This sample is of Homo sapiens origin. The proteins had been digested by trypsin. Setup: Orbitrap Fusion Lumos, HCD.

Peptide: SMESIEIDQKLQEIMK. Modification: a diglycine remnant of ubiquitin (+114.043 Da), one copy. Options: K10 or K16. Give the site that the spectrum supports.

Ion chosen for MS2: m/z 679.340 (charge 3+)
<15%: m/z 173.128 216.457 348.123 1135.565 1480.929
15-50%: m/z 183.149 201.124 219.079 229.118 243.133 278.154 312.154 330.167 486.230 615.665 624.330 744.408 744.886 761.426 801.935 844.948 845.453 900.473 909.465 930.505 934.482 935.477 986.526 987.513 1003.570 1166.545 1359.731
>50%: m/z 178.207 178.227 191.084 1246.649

The assignment to K10 agrees with y2+ at 278.154 and y6+ at 761.426, while the assignment to K16 does not. K10 bears the modification, and the peptide is SMESIEIDQK[GG]LQEIMK.

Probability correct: 0.99
Interpreted peaks: {"173.128": "internal SI-CO", "191.084": "a2+", "201.124": "internal SI", "219.079": "b2+", "229.118": "internal ID", "243.133": "internal IE", "278.154": "y2+", "312.154": "internal ESI-H2O", "330.167": "internal ESI", "348.123": "b3+", "486.230": "internal DQK[GG]", "744.408": "y6-NH3+", "744.886": "y11++", "761.426": "y6+", "844.948": "y13++", "845.453": "y13++ isotope", "900.473": "y14-H2O++", "909.465": "y14++", "986.526": "y7-NH3+", "1003.570": "y7+", "1246.649": "y9+", "1359.731": "y10+"}